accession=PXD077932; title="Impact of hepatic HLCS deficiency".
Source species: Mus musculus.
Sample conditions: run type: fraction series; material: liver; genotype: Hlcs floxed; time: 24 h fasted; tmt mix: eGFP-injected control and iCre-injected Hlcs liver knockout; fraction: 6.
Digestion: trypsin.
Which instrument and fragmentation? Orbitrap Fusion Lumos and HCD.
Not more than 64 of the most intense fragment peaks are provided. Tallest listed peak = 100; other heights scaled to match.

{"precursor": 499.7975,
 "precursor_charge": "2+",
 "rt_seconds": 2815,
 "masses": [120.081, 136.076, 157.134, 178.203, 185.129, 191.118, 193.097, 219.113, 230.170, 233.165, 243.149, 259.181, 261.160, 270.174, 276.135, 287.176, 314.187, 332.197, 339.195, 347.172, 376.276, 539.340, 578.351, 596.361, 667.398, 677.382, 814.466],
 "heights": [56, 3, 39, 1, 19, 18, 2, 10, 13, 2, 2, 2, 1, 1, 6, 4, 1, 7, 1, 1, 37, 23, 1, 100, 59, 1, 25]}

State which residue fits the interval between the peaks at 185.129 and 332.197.
Difference 147.068, in line with phenylalanine (F) (residue mass 147.068).

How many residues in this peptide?
7 residues long.

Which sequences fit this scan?
AIFAGYK[+229.1629] (confidence 0.99)

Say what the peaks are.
{"y_1": 376.276, "y_2": 539.340, "y_3": 596.361, "y_4": 667.398, "y_5": 814.466, "b_2": 185.129, "b_3": 332.197, "y_3-H2O": 578.351, "b_3-H2O": 314.187, "a_2": 157.134, "internal FA-CO": 191.118, "internal FA": 219.113, "internal IF-CO": 233.165, "internal IF": 261.160, "internal FAG": 276.135, "imm. F": 120.081, "imm. Y": 136.076, "cleaved tag": 230.170}

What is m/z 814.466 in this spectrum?
At m/z 814.466: y_5, corresponding to the last 5 residues (FAGYK), charge 1+.

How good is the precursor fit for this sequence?
Theoretical m/z 499.7973; mass error +0.5 ppm.